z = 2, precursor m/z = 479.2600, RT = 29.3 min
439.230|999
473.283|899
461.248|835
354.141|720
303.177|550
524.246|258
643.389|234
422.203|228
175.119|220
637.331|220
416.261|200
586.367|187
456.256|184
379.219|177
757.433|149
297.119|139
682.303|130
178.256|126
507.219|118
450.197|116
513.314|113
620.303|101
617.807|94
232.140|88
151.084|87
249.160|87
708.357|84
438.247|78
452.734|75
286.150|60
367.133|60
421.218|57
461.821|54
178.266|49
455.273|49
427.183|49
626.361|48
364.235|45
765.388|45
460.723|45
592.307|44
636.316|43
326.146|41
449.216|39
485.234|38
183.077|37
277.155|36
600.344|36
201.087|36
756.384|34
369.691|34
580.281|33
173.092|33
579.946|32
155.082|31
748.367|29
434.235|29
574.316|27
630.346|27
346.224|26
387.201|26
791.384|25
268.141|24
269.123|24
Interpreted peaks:
y_1 +R 175.119
y_2 +Q 303.177
y_3 +L 416.261
y_5 +AV 586.367
y_6 +G 643.389
y_2-NH3 286.150
y_6-NH3 626.361
b_3-H2O 297.119
b_4-H2O 354.141
b_6-H2O 524.246
b_7-H2O 637.331
b_8-H2O 765.388
Proposed peptide: QGEGAVLQR - 65%; GEQGLIGQR - 15%; GEQGLGIQR - 10%

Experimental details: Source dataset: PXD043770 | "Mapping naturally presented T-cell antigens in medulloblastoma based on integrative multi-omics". This sample is of Homo sapiens origin. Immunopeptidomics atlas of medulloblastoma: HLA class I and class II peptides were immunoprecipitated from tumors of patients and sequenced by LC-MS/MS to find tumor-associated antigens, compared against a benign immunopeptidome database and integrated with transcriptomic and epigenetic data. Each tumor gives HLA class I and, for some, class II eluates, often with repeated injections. Sample details: material: brain tumor tissue; clinical group: medulloblastoma; extract: HLA class I immunoprecipitation (W6/32). The analysis was done without digesting the sample with a protease. The instrument in this experiment was Orbitrap Fusion Lumos; ions were fragmented by CID.